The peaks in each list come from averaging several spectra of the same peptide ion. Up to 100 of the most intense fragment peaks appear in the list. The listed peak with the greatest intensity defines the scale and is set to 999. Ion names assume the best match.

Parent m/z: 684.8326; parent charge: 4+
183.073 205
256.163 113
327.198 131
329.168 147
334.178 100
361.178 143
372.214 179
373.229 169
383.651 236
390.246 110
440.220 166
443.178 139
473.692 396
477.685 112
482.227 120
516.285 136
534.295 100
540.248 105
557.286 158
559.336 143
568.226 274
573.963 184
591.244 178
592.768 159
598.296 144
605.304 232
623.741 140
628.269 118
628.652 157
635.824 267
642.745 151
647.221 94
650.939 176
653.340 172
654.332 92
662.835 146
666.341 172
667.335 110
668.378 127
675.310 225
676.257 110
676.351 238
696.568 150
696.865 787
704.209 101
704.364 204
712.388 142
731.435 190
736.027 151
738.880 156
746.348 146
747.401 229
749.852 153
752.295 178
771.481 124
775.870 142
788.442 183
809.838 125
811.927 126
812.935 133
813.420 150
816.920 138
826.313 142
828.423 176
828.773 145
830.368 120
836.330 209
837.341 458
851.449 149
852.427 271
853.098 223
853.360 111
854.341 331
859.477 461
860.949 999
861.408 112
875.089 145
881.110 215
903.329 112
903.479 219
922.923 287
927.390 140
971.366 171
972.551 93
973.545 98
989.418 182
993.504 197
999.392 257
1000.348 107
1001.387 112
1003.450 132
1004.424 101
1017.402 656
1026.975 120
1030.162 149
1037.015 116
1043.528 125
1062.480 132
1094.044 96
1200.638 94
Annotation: 256.163 = GVV internal, 327.198 = AGVV internal, 516.285 = y5-NH3, 568.226 = b4, 573.963 = y17^3+, 605.304 = PGHEIA internal, 696.865 = y14^2+, 731.435 = y7, 749.852 = b13^2+, 788.442 = y8, 809.838 = b14-NH3^2+, 811.927 = y16^2+, 836.330 = b7-H2O, 837.341 = b7-NH3, 851.449 = y17-H2O^2+, 854.341 = b7, 859.477 = y9, 972.551 = y10, 973.545 = y10 iso1, 989.418 = a8, 999.392 = b8-H2O, 1000.348 = b8-NH3, 1003.450 = b18^2+, 1017.402 = b8, 1094.044 = b20-NH3^2+
Likeliest peptide: N[+0.9840]EWHNATYPMVPGHEIAGVVTEVGK
Estimated probability: 60%
Competing matches: NEWHN[+0.9840]ATYPMVPGHEIAGVVTEVGK (prob. 30%)
The doubt is over which residue is modified.

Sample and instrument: The specimen is from Zea mays. Method used for fragmentation: CID.